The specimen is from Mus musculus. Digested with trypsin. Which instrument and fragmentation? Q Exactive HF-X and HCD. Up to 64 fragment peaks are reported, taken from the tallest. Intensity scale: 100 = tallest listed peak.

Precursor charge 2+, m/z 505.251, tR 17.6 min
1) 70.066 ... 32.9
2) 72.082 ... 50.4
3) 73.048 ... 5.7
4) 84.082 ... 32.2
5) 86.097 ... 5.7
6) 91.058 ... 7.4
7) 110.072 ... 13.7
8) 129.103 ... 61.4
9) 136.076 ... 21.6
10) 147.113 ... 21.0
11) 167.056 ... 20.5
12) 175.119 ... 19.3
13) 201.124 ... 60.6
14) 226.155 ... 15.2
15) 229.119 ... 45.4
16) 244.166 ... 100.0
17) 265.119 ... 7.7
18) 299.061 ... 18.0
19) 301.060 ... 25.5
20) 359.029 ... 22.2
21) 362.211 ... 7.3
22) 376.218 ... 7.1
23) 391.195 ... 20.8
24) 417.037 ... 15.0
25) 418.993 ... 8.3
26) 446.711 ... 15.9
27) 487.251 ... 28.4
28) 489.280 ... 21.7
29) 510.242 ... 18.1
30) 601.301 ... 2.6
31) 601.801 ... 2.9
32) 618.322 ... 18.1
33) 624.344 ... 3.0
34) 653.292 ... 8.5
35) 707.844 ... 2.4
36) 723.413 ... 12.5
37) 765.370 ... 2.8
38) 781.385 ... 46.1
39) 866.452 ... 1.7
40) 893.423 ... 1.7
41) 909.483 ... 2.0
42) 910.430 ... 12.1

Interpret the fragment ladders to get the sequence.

For precursor m/z 505.251 and charge 2+: neutral mass 1008.487 Da.

With water plus a proton (19.018) as the starting point, the y ladder from the C-terminus reads:
y1 147.113: +128.095 = K
y 489.280: +342.167 = a gap that fits R + W (order open)
y 618.322: +129.042 = E
y 781.385: +163.063 = Y
y 910.430: +129.045 = E
From the last y ion up to MH+: 99.06 = V

So far the sequence reads VEYE(342.167 Da)K, with masses in place of the unread parts.

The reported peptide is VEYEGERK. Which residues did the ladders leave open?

342.167: GER, 342.165 by calculation
The whole peptide comes to 1008.488 Da, against 1008.487 measured.

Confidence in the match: 99%
Marked peaks: 72.082: imm V, 84.082: imm K-NH3, 129.103: y1-H2O, 136.076: imm Y, 147.113: y1, 201.124: a2, 229.119: b2, 391.195: y6^2, 446.711: y7-H2O^2, 489.280: y4, 601.301: y5-NH3, 618.322: y5, 781.385: y6, 910.430: y7